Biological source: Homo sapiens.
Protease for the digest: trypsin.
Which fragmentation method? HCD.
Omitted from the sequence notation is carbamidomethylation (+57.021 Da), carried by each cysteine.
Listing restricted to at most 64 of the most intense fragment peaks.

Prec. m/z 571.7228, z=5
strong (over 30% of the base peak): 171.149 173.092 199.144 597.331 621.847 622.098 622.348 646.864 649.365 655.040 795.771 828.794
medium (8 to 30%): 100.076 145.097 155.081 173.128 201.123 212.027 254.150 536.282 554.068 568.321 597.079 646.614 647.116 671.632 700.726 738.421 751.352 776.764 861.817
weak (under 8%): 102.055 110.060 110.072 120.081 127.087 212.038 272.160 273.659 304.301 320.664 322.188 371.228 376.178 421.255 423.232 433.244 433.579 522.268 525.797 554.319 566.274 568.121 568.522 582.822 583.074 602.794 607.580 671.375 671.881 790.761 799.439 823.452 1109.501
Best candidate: ATVVVGDLHPLRDALPELLGLEAGSRR
Conf.: strong
PTMs: none | Mass error: -1.7 ppm | Protein match: Ribosome biogenesis protein SLX9 homolog (SLX9, Q9NSI2) | Organism: Homo sapiens | Order not fixed by the main ion series: A1-T2, P10-L15, P16-L19, G20-E22, A23-R27
Marked peaks: 102.055 imm(E) | 110.072 imm(H) | 145.097 a2 | 155.081 b2-H2O | 171.149 VV-CO internal | 173.092 b2 | 173.128 TV-CO internal | 199.144 VV internal | 201.123 TV internal | 254.150 b3-H2O | 272.160 b3 | 273.659 y5²⁺ | 371.228 b4 | 423.232 y8²⁺ | 433.244 y12³⁺ | 568.121 p-H2O⁵⁺ | 568.321 p-NH3⁵⁺ | 568.522 p-NH3⁵⁺ 13C | 649.365 y12²⁺ | 655.040 y18³⁺ | 700.726 y19³⁺ | 738.421 y20³⁺ | 776.764 y21³⁺ | 795.771 y22³⁺ | 828.794 y23³⁺ | 861.817 y24³⁺